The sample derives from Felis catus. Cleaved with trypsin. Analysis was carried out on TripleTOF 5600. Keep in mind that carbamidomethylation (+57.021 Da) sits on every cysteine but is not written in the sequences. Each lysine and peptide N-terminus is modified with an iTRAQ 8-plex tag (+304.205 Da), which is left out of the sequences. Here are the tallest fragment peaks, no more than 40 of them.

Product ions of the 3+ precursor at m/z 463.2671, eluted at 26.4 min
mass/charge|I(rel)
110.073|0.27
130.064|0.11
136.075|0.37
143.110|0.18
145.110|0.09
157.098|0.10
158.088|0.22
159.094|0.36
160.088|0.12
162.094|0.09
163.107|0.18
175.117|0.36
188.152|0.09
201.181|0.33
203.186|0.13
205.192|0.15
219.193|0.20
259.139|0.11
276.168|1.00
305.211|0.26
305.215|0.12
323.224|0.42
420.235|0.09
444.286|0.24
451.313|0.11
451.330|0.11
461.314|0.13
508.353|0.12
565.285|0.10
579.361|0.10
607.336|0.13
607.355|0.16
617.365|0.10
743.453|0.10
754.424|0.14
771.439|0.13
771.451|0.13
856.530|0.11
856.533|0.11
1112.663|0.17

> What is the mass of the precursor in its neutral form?
Using (m/z − 1.00728) × 3, the mass is 1386.779 Da.

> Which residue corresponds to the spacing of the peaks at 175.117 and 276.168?
It works out to 101.051, which fits threonine (T) (residue mass 101.048).

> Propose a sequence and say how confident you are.
RYFILDTR (confidence 0.98)

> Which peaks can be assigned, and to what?
276.168 (y2), 136.075 (Imm-Y), 175.117 (y1), 607.355 (b7++), 754.424 (b3-NH3), 771.451 (b3), 461.314 (b1), 305.215 (whole tag), 259.139 (y2-NH3), 743.453 (a3), 617.365 (y5)

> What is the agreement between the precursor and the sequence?
Calc. m/z 463.2715, error -9.5 ppm.